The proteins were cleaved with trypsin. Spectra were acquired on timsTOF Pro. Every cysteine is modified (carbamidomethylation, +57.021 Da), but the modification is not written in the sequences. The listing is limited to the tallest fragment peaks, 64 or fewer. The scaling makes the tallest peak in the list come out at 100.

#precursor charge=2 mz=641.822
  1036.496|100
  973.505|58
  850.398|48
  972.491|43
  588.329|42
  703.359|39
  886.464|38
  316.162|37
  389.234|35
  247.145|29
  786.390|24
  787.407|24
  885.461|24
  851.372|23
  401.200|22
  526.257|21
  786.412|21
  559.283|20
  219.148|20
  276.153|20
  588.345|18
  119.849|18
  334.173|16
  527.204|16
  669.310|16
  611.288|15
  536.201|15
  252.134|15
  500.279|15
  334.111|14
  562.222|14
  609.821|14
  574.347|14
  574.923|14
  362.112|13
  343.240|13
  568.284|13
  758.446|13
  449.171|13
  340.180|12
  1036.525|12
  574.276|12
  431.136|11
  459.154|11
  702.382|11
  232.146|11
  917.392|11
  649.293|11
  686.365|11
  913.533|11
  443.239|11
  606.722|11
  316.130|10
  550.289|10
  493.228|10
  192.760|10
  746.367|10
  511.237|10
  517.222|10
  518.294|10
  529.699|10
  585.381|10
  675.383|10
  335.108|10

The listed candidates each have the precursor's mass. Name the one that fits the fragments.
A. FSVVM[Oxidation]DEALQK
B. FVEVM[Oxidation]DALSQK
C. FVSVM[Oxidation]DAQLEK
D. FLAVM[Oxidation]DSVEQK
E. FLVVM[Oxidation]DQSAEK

FVSVM[Oxidation]DAQLEK, candidate C.

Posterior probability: 0.99
Fragment matches: a2 = 219.15 | b2 = 247.15 | y2 = 276.15 | b3-H2O = 316.16 | b3 = 334.17 | y3 = 389.23 | internal SVM[Oxidation]D = 449.17 | y4-NH3 = 500.28 | y10-H2O^2+ = 559.28 | y10^2+ = 568.28 | y5 = 588.33 | parent-CH4SO^2+ = 609.82 | y6 = 703.36 | y7-CH4SO = 786.39 | y7 = 850.40 | y8-CH4SO = 885.46 | y9-CH4SO = 972.49 | y9 = 1036.50